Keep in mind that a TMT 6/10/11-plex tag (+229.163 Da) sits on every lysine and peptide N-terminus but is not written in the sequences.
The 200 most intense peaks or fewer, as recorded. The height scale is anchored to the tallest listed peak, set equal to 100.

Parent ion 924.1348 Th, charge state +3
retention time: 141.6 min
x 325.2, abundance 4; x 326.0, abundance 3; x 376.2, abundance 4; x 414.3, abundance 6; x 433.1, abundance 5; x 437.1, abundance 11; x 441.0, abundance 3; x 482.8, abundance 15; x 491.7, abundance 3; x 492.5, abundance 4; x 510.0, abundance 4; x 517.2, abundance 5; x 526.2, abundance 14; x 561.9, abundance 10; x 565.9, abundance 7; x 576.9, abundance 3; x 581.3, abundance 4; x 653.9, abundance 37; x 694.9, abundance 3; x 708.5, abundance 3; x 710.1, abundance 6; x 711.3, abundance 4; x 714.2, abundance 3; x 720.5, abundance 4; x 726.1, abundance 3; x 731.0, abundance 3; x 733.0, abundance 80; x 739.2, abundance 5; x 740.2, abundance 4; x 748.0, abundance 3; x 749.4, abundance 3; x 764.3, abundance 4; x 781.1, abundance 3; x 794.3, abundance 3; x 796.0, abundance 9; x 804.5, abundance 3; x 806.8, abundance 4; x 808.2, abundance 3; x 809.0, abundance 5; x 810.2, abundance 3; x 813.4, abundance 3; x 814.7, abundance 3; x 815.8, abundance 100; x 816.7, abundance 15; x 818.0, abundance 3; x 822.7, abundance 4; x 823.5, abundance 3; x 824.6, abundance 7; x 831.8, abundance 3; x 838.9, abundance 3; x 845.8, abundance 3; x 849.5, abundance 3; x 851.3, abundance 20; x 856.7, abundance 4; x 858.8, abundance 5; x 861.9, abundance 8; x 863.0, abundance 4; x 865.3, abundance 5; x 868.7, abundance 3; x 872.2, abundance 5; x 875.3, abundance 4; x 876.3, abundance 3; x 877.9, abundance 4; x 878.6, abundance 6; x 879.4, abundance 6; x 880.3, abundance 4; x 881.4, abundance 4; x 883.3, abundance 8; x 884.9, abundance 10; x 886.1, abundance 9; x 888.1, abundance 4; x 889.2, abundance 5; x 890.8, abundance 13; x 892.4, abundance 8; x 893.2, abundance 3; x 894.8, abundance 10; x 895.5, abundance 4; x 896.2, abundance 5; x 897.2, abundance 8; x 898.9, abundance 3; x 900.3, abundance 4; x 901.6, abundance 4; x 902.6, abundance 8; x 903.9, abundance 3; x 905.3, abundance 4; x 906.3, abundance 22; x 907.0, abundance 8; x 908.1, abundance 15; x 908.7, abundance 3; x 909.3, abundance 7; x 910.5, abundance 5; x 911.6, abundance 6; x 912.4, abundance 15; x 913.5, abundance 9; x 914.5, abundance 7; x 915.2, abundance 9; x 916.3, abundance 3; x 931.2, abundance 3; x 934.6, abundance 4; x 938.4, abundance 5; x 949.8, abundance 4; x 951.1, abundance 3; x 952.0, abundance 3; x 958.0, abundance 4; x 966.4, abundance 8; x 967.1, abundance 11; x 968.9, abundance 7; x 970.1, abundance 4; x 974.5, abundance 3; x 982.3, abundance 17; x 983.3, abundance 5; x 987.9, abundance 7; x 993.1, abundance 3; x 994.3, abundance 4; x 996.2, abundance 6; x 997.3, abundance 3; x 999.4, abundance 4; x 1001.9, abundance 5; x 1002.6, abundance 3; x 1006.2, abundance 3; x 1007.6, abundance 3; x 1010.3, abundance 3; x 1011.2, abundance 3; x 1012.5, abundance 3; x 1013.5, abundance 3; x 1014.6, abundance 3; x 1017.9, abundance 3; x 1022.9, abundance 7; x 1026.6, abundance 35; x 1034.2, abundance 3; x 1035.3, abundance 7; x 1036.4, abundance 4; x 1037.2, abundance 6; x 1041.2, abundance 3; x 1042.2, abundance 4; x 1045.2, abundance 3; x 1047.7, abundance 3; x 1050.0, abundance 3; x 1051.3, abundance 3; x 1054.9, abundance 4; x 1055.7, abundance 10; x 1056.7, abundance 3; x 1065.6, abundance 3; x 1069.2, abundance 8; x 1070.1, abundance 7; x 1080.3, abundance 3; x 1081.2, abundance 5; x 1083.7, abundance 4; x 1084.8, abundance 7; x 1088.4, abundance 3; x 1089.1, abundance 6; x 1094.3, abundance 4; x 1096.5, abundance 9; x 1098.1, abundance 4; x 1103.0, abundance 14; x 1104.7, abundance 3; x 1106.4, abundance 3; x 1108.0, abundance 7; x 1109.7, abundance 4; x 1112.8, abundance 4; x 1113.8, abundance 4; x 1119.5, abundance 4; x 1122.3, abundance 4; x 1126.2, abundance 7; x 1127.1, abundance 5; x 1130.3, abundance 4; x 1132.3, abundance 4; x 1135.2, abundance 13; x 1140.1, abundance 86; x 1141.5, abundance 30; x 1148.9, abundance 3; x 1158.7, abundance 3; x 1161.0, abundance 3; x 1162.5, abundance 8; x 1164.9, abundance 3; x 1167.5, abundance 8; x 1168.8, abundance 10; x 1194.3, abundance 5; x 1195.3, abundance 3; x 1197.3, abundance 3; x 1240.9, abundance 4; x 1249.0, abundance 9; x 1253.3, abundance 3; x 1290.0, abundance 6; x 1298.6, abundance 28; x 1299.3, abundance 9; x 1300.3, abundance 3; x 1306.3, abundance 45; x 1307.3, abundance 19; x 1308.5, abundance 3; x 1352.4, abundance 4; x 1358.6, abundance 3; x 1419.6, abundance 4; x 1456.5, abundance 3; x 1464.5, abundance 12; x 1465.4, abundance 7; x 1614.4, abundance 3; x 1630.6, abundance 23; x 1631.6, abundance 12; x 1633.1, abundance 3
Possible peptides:
#1 PSPPMGSVSAPNLPTAEDNLEYVR: 99%
Modified residues: only the fixed ones | Elemental formula: C118[13C]4H193N30[15N]O40S | Monoisotopic mass: 2769.3846 Da | Error: -0.7 ppm | Backbone bonds with an ion: 12 of 23 | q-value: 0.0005 | Source protein: Crk-like protein (CRKL, P46109) | Position in protein: 106-129 | Taxon: Homo sapiens | Neutral mass: 2769.383 Da | Cleavage: one end was not made by the enzyme
Annotated peaks:
  815.8 y14^2
  1140.1 b10
  733.0 b13^2
  1306.3 y11
  653.9 y11^2
  1298.6 b23^2
  1630.6 y14
  851.3 y15^2
  1307.3 y11 isotope
  982.3 b8
  908.1 y7
  1103.0 b20^2
  1464.5 b13
  1631.6 y14 isotope
  437.1 y3
  894.8 y16^2
  796.0 b6
  1249.0 b22^2
  883.3 b7
  1069.2 b9
  1465.4 b13 isotope
  739.2 b5
  983.3 b8 isotope

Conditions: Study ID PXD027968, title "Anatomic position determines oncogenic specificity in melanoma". Source species: Homo sapiens. Experimental condition: strain: WM3918; material: melanoma cells; genotype: CRKL overexpression; extract: anti-V5 immunoprecipitation; multiplexed groups: V5-tagged CRKL bait (6 replicates) and untagged CRKL control (5 replicates). The digestion used trypsin. Peptides were fragmented with CID and the spectra were recorded on Orbitrap Fusion Lumos. Fragment tolerance: 0.5 m/z.